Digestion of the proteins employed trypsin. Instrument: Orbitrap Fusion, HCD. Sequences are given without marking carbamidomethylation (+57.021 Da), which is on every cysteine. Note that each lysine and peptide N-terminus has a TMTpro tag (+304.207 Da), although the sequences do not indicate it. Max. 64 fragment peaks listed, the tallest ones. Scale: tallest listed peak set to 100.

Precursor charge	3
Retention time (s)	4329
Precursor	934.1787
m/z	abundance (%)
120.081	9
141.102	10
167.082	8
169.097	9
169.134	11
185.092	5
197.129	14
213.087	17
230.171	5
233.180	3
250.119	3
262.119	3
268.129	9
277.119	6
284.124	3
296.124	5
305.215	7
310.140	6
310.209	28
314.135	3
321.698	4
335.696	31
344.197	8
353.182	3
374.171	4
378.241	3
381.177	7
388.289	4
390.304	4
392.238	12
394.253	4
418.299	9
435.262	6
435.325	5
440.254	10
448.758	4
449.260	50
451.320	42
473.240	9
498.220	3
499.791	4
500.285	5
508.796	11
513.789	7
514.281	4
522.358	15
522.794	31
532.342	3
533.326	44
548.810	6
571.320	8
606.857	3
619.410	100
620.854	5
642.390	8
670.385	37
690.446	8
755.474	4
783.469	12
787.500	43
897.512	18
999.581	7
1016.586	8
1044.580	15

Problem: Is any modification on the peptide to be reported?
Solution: None to report.

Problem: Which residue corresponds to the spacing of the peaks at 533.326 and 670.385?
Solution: A difference of 137.059 is observed; it matches histidine (H), residue mass 137.059.

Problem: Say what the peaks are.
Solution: 451.320 (y1) | 522.358 (y2) | 619.410 (y3) | 310.209 (y3^2) | 690.446 (y4) | 787.500 (y5) | 394.253 (y5^2) | 999.581 (y7) | 418.299 (b1) | 533.326 (b2) | 670.385 (b3) | 335.696 (b3^2) | 783.469 (b4) | 392.238 (b4^2) | 897.512 (b5) | 449.260 (b5^2) | 1044.580 (b6) | 522.794 (b6^2) | 571.320 (b7^2) | 620.854 (b8^2) | 440.254 (b5-18^2) | 513.789 (b6-18^2) | 514.281 (b6-17^2) | 390.304 (a1) | 642.390 (a3) | 755.474 (a4) | 1016.586 (a6) | 141.102 (int. PA-28) | 167.082 (int. PS-18) | 169.097 (int. PA) | 169.134 (int. PV-28) | 185.092 (int. PS) | 197.129 (int. PV) | 213.087 (int. PD) | 262.119 (int. NF) | 277.119 (int. FE) | 284.124 (int. DPA) | 296.124 (int. EPS-18) | 310.140 (int. PDP) | 314.135 (int. EPS) | 344.197 (int. FPV) | 374.171 (int. FEP) | 381.177 (int. PDPA) | 473.240 (int. PVFE) | 498.220 (int. PSTPD) | 120.081 (imm F) | 305.215 (whole tag)

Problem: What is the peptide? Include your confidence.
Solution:
#1 LDHINFPVFEPSTPDPAPAK | high

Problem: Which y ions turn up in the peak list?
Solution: y1, y2, y3, y4, y5 and y7.